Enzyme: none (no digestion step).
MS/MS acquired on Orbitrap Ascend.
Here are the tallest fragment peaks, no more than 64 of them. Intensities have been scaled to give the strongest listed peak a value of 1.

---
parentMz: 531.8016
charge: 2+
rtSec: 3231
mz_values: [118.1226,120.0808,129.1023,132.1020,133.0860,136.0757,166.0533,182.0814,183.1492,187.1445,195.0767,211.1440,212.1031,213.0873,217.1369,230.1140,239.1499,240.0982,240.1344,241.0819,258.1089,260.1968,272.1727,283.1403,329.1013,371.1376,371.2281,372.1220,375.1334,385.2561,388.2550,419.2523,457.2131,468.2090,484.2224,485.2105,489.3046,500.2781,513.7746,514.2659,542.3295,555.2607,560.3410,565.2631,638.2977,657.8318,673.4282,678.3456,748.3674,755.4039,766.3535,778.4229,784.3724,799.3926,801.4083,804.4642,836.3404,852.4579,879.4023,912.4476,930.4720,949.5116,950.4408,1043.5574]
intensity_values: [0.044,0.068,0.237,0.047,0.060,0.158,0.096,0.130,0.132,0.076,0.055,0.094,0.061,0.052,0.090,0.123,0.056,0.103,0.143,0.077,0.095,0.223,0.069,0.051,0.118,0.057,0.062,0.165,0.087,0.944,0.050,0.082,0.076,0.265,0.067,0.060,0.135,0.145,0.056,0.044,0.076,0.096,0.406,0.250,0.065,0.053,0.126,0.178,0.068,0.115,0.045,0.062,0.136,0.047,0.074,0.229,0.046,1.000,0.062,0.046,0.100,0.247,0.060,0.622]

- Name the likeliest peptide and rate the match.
  - LPPPTGDPRL - 0.99

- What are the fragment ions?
  132.1020 [y1+], 183.1492 [a2+], 211.1440 [b2+], 385.2561 [y3+], 468.2090 [internal PPTGD], 500.2781 [y4+], 565.2631 [internal PPPTGD], 678.3456 [b7+], 755.4039 [y7+], 852.4579 [y8+], 949.5116 [y9+]

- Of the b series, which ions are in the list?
  b2 and b7.

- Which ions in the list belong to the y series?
  y1, y3, y4, y7, y8 and y9.